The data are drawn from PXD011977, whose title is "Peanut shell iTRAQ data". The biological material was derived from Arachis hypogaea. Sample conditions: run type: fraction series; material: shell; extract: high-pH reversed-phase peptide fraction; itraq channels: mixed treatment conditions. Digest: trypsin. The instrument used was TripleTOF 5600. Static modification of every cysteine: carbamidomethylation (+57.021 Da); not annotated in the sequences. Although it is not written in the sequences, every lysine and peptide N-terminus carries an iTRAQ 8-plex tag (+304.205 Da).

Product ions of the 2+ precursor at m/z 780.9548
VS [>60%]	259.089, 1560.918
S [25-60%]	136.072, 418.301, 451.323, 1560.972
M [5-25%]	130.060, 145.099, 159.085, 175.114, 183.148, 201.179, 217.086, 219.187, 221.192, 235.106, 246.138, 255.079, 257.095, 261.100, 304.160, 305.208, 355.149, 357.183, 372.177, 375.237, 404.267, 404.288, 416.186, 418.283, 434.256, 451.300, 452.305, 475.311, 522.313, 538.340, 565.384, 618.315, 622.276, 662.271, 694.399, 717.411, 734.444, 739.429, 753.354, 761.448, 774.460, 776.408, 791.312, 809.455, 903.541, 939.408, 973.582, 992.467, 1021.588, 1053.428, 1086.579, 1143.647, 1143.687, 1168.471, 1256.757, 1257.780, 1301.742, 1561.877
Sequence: IGIAEALVDSLR
Match confidence: probable
Precursor mass error: -15.3 ppm; Matched intensity: 17%; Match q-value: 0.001; Precursor neutral mass: 1559.895 Da; Residues whose order the peaks leave open: I3-D9, S10-R12
Marked peaks:
* 375.237 = y3
* 418.301 = b1
* 475.311 = b2
* 1143.647 = y11
* 1560.918 = precursor